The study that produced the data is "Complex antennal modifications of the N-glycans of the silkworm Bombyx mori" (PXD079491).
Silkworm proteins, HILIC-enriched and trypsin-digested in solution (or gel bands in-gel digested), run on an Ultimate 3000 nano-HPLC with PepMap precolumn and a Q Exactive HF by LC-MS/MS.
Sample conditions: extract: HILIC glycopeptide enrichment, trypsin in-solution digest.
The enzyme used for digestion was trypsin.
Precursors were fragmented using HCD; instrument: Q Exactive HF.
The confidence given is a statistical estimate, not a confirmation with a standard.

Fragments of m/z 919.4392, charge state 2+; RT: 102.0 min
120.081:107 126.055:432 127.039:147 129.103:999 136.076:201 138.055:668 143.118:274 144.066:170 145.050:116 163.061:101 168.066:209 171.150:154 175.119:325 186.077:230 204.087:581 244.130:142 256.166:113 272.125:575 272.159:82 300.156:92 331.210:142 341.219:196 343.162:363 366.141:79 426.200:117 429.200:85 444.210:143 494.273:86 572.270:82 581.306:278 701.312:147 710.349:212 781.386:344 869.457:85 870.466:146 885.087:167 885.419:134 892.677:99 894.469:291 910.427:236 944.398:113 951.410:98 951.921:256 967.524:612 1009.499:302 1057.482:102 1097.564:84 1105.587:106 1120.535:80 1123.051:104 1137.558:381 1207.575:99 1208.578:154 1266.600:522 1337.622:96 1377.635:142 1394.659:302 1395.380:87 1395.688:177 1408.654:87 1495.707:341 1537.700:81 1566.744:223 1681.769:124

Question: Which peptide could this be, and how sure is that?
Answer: [Carbamidomethyl]-VDATQEQDLAESYGVR
Est. probability: 85%

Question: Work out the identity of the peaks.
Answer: 175.119: y1, 331.210: y3, 494.273: y4, 581.306: y5, 710.349: y6, 781.386: y7, 894.469: y8, 1009.499: y9, 1137.558: y10, 1266.600: y11, 1394.659: y12, 1495.707: y13, 1566.744: y14, 1681.769: y15, 272.125: b2, 343.162: b3, 444.210: b4, 572.270: b5, 701.312: b6, 944.398: b8, 1057.482: b9, 1120.535: y10-17, 1377.635: y12-17, 426.200: b4-18, 129.103: a1, 244.130: a2, 910.427: precursor-18^2, 300.156: internal DLA, 429.200: internal DLAE, 136.076: immonium Y

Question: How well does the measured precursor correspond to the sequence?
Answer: The calculated m/z equals 919.4318; accordingly, the error equals +8.1 ppm.

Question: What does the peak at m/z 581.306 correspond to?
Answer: The peak at m/z 581.306 is the ion y5, which here means the last 5 residues (SYGVR), charge 1+.

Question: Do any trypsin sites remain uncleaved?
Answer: Zero missed sites.

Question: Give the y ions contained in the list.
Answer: y1, y3, y4, y5, y6, y7, y8, y9, y10, y11, y12, y13, y14 and y15.